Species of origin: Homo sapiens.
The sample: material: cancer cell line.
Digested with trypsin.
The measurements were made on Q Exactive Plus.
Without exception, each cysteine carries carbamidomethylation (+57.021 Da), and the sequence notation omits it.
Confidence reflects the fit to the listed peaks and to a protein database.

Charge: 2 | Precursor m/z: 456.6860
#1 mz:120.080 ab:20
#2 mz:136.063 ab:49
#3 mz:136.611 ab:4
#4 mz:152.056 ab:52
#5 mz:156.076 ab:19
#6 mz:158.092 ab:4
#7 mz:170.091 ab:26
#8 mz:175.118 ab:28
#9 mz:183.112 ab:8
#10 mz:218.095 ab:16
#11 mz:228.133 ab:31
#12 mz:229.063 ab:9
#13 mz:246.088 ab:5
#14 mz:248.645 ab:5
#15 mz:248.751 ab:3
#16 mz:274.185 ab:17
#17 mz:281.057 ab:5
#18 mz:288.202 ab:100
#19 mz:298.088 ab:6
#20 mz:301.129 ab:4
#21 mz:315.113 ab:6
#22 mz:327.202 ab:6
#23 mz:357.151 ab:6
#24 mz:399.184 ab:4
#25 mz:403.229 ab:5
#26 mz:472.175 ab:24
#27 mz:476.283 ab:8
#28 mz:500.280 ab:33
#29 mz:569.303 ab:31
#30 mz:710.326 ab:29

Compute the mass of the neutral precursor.
911.357 Da, calculated as (m/z − 1.00728) × 2.

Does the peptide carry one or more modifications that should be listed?
Yes - phosphorylation on S3.

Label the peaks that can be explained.
288.202 y2, 500.280 y4, 569.303 y5-98, 175.118 y1, 218.095 a2, 229.063 b2-17, 315.113 b3-98, 403.229 y3, 246.088 b2, 158.092 y1-17

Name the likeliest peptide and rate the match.
NMS(ph)PDLR
Assignment confidence: almost certain, 99%
Competing matches: none

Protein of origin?
Gamma-adducin (ADD3, Q9UEY8), residues 40 to 46.

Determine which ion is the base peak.
m/z 288.202 represents y2, namely the last 2 residues (LR), charge 1+.

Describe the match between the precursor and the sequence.
Theoretical m/z = 456.6859, thus error = +0.3 ppm.

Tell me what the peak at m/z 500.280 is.
The peak at m/z 500.280 is the ion y4, which here means the last 4 residues (PDLR), charge 1+.